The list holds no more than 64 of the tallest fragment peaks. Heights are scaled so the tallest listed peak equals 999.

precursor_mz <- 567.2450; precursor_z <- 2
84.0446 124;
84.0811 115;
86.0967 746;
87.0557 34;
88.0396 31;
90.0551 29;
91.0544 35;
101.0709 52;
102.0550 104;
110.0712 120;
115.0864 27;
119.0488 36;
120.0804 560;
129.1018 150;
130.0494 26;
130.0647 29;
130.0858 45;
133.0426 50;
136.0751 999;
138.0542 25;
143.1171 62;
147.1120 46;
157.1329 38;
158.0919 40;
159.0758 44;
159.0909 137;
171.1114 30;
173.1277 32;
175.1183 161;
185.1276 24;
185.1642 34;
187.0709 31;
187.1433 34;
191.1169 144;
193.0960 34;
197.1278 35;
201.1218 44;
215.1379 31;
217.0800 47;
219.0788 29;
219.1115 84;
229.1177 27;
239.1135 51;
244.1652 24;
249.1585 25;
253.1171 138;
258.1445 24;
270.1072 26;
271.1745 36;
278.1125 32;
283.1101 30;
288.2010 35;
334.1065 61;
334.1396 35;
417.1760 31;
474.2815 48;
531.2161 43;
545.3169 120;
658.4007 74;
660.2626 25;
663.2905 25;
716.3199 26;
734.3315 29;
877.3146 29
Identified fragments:
mz,ion
86.0967,imm L/I
88.0396,imm D
90.0551,y1
120.0804,imm F
136.0751,imm Y
159.0758,internal AD-CO
187.0709,internal AD
187.1433,internal TI-CO
191.1169,a2
197.1278,internal TI-H2O
201.1218,internal ID-CO
215.1379,internal TI
217.0800,internal DT
219.0788,internal AM(ox)
219.1115,b2
229.1177,internal ID
253.1171,y2
334.1065,internal DAM(ox)
334.1396,b3
417.1760,b4-H2O
663.2905,b6
716.3199,b7-H2O
734.3315,b7
Match: FADTIDAM(ox)YA (confidence 99%)
Elemental formula: C50H72N10O18S
Theoretical neutral mass: 1132.4747 Da
Intensity explained: 59%
Bonds covered: 6 of 9
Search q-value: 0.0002
Taxon: Phaeodactylum tricornutum
Residues the ladder does not order: F1-A2, T4-D6

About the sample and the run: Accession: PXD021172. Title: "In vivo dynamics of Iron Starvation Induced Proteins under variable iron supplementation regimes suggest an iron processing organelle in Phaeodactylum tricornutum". Material from Phaeodactylum tricornutum was analysed. The sample: material: cells. Enzyme used for proteolysis: trypsin. Data were collected on Q Exactive Plus.